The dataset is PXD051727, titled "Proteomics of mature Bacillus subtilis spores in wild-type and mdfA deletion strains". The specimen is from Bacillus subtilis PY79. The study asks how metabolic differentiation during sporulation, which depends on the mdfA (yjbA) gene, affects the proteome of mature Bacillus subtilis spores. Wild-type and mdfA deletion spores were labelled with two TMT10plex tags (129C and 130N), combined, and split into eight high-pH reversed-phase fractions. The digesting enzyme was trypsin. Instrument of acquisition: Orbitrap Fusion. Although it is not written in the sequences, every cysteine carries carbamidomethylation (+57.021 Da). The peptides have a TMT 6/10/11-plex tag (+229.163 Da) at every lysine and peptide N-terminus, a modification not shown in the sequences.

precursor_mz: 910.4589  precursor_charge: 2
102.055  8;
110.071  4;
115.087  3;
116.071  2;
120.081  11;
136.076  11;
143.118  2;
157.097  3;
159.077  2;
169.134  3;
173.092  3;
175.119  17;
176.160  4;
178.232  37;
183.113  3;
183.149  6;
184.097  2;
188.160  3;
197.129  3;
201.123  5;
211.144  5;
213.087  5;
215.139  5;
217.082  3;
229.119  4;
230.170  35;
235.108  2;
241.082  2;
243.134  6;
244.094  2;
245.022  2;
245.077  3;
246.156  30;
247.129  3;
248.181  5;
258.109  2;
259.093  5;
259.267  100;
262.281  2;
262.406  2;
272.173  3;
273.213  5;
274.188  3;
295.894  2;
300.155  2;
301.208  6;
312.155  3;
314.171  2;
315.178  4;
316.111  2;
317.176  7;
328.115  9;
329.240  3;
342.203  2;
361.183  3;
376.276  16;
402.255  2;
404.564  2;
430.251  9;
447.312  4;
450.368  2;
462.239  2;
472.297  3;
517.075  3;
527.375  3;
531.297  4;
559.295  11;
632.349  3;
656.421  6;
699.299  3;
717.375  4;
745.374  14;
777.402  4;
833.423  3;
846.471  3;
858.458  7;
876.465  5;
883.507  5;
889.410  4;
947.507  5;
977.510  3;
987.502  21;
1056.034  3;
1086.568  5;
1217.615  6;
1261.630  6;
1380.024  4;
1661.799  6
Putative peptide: AEEWIEVMIEDAR
P(correct): 99%
Molecular formula: C77[13C]4H127N18[15N]O26S
Mass error: +0.4 ppm
Bonds covered: 11 of 12
Protein match: Fatty-acid peroxygenase (cypC, O31440)
Organism: Bacillus subtilis
Measured neutral mass: 1818.903 Da
Fragment annotation: 175.119 = y1; 246.156 = y2; 361.183 = y3; 833.423 = y7; 1261.630 = y10; 301.208 = b1; 430.251 = b2; 559.295 = b3; 745.374 = b4; 858.458 = b5; 987.502 = b6; 1086.568 = b7; 1217.615 = b8; 273.213 = a1; 402.255 = a2; 531.297 = a3; 717.375 = a4; 342.203 = IEV internal; 102.055 = Imm-E; 230.170 = whole tag